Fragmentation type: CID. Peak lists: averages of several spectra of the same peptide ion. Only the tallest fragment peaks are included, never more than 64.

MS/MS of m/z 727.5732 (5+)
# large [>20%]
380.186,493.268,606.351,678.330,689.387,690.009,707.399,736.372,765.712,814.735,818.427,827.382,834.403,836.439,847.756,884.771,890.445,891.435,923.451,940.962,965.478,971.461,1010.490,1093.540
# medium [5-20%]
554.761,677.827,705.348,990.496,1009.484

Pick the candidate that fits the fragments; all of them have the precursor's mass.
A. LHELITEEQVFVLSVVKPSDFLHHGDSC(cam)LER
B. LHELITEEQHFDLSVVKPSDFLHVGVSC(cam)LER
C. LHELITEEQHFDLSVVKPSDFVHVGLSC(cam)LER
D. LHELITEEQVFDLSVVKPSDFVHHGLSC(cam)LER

Candidate D, LHELITEEQVFDLSVVKPSDFVHHGLSC(cam)LER.

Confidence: 99%
Identified fragments: 380.186 (b3), 493.268 (b4), 554.761 (y9 2+), 606.351 (b5), 677.827 (y11 2+), 678.330 (y11 2+ isotope), 689.387 (b6-H2O), 707.399 (b6), 765.712 (y20 3+), 814.735 (y21 3+), 818.427 (b7-H2O), 827.382 (y14 2+), 834.403 (y7), 836.439 (b7), 847.756 (y22 3+), 890.445 (y23 3+), 891.435 (y15 2+), 940.962 (y16 2+), 965.478 (b8), 971.461 (y8), 990.496 (y17 2+), 1093.540 (b9)